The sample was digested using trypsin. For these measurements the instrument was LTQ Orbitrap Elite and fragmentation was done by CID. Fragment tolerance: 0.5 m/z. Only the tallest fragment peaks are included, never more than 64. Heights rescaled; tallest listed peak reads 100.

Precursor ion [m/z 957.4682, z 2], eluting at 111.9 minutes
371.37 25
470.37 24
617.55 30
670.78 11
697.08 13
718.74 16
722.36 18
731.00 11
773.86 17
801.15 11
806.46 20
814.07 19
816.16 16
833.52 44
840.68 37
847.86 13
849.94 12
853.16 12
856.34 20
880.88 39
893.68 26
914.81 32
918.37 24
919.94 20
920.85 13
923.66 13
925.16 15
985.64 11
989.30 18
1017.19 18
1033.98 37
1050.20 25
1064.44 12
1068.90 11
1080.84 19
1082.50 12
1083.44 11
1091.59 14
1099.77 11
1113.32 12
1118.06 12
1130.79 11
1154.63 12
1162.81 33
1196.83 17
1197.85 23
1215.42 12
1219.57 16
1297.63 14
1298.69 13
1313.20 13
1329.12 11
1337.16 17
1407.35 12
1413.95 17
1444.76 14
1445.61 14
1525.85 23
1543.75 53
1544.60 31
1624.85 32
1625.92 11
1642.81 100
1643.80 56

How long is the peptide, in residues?
It has 16 residues.

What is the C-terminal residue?
Arginine [R].

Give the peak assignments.
371.37 → y3+ +VPR
470.37 → y4+ +V
617.55 → y5+ +F
718.74 → y6+ +T
833.52 → y7+ +D
1033.98 → y9+ +SL
1162.81 → y10+ +E
1297.63 → b11+
1444.76 → b12+ +F
1543.75 → b13+ +V
1642.81 → b14+ +V
1525.85 → b13-H2O+
1624.85 → b14-H2O+
1298.69 → b11+ isotope
1445.61 → b12+ isotope
1544.60 → b13+ isotope
1625.92 → b14-H2O+ isotope
1643.80 → b14+ isotope

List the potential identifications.
DWLSSYESLDTFVVPR, 99%

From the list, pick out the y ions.
y3, y4, y5, y6, y7, y9 and y10.

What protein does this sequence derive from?
V-type proton ATPase subunit C (LOC123149800, A0A9R1DIL2, Triticum aestivum), residues 200 to 215 (other genes whose proteins hold it: 3).

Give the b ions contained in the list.
b11, b12, b13 and b14.

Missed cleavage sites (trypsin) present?
Count: 0.